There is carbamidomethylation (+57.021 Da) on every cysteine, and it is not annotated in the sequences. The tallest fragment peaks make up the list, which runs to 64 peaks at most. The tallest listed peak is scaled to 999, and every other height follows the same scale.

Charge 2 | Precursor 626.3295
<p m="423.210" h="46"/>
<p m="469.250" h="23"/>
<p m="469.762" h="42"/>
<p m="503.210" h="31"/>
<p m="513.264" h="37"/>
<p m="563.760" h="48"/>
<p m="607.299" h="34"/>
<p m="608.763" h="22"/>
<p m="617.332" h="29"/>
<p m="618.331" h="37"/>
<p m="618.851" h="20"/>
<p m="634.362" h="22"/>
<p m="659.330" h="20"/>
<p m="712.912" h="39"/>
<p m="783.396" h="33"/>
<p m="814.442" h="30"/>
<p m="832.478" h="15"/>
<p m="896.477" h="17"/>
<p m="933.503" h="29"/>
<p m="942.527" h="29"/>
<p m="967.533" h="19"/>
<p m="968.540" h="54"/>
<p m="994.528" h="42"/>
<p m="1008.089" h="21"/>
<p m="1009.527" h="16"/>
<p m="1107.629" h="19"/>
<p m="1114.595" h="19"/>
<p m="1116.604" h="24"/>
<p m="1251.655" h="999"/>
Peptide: HFALSGK[+86.0368]YSR - weak
Precursor neutral mass: 1250.644 Da
Fragment matches: 783.396 -> y6, 896.477 -> y7, 967.533 -> y8, 1114.595 -> y9, 469.250 -> b4, 617.332 -> precursor-H2O++

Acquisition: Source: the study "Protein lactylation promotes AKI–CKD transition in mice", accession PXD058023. The specimen is from Mus musculus. Conditions of this sample: material: kidney. Digested with trypsin. The peptides were measured on timsTOF Pro. Fragment peaks have been charge-reduced to 1+ wherever their charge could be determined.